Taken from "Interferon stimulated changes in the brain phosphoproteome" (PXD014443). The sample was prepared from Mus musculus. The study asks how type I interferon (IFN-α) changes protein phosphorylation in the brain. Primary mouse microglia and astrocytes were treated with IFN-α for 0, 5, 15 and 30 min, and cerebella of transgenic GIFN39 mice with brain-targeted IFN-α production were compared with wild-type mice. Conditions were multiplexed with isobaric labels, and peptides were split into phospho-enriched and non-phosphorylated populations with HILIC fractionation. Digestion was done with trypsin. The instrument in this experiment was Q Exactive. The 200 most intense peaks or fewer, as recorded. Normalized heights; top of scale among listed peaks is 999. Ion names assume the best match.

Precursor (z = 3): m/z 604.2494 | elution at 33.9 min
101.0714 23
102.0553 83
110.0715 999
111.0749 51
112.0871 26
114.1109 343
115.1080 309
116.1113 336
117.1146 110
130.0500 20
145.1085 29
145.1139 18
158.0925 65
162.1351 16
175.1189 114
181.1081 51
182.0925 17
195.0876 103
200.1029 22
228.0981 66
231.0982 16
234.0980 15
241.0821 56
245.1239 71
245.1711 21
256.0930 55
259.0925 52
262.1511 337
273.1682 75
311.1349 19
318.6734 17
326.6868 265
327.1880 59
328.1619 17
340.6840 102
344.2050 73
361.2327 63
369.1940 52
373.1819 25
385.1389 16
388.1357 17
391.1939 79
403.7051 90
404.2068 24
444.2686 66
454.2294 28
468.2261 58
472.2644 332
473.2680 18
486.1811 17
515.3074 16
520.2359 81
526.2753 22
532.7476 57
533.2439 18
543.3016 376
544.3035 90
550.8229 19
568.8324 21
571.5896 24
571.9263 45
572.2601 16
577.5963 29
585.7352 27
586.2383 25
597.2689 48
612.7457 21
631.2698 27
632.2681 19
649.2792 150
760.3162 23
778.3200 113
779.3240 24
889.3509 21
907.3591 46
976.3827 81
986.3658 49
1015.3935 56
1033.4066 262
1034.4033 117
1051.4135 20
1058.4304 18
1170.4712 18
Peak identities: 175.1189 y1, 262.1511 y2, 391.1939 y3, 520.2359 y4, 649.2792 y5, 778.3200 y6, 907.3591 y7, 273.1682 b1, 344.2050 b2, 472.2644 b3, 543.3016 b4, 340.6840 b5 2+, 369.1940 b6 2+, 158.0925 y1-NH3, 245.1239 y2-NH3, 373.1819 y3-H2O, 631.2698 y5-H2O, 760.3162 y6-H2O, 889.3509 y7-H2O, 976.3827 y8-H3PO4, 1170.4712 y10-H3PO4, 585.7352 y10-H3PO4 2+, 526.2753 b4-NH3, 403.7051 b7-H3PO4 2+, 468.2261 b8-H3PO4 2+, 532.7476 b9-H3PO4 2+, 597.2689 b10-H3PO4 2+, 245.1711 a1, 444.2686 a3, 515.3074 a4, 571.5896 precursor-H3PO4 3+, 195.0876 int HG, 200.1029 int AQ, 231.0982 int EE-CO, 241.0821 int EE-H2O, 259.0925 int EE, 388.1357 int EEE, 101.0714 imm Q, 102.0553 imm E, 110.0715 imm H, 112.0871 imm R-NH3, 145.1085 cleaved tag, 114.1109 reporter, 115.1080 reporter, 116.1113 reporter, 117.1146 reporter, 111.0749 imm H 13C, 404.2068 b7-H3PO4 2+ 13C, 473.2680 b3 13C, 544.3035 b4 13C, 571.9263 precursor-H3PO4 3+ 13C, 572.2601 precursor-H3PO4 3+ 13C2, 586.2383 y10-H3PO4 2+ 13C, 632.2681 y5-H2O 13C, 779.3240 y6 13C
Top hit: [iTRAQ4plex]-QAQAHGS[Phospho]EEEEESR (confident)
Precursor error: -1.4 ppm; Matched intensity: 80%; Bonds covered: 13 of 13; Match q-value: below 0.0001; Neutral mass: 1809.726 Da; Stretches of unproven order: none